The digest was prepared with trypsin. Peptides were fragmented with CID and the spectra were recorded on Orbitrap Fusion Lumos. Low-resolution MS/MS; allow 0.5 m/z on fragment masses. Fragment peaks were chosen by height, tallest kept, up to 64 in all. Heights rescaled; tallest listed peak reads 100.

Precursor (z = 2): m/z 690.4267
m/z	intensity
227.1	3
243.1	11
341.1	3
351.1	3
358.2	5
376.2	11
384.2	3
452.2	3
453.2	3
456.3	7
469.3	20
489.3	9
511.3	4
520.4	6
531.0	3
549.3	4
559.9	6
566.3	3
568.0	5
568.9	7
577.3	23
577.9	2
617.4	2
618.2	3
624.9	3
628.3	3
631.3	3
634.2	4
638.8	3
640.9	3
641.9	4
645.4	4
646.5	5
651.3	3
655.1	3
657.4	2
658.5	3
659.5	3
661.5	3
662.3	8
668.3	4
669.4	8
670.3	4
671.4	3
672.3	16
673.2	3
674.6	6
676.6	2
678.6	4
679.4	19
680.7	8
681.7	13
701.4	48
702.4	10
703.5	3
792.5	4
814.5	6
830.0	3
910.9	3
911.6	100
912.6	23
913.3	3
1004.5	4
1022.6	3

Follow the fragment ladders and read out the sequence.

Neutral mass 1378.839 Da (precursor m/z 690.4267, 2+).

y-ion ladder, read starting at the C-terminus, from H2O plus a proton (19.018):
y1 376.2: +357.2 = K(+229.16)
y2 489.3: +113.1 = L/I
y4 701.4: +212.1 = a gap that fits D + P, or L/I + V (order open)
y5 814.5: +113.1 = L/I
y6 911.6: +97.1 = P
MH+ exceeds the last y ion by 468.2, corresponding to a gap (residues unknown)

b ions read from the N-terminal end; the starting point is a proton (1.007):
b2 227.1: +226.1 = a gap that fits E + P, or L/I + L/I (order open)
b3 341.1: +114.0 = N
b4 469.3: +128.2 = Q
b5 566.3: +97.0 = P
b6 679.4: +113.1 = L/I
b 1004.5: +325.1 = a gap (residues unknown)
Beyond the last b ion, up to the whole peptide (MH+, less water): 357.3 = K(+229.16)

Putting the steps together: <226.1>NQPL<212.1>LK[+229.1629]. This is not a full sequence. L is written for L/I.

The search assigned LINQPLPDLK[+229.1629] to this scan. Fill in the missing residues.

226.1: LI, 226.168 by calculation
212.1: PD, 212.080 by calculation
Whole peptide: calculated 1378.839 Da, measured 1378.839.

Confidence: near certain, 99%
Explained peaks:
* 376.2 = y1
* 489.3 = y2
* 701.4 = y4
* 814.5 = y5
* 911.6 = y6
* 577.3 = y8(2+)
* 227.1 = b2
* 341.1 = b3
* 469.3 = b4
* 566.3 = b5
* 679.4 = b6
* 1004.5 = b9
* 1022.6 = y7-NH3
* 452.2 = b4-NH3
* 549.3 = b5-NH3
* 662.3 = b6-NH3
* 681.7 = parent-H2O(2+)
* 702.4 = y4 iso1
* 912.6 = y6 iso1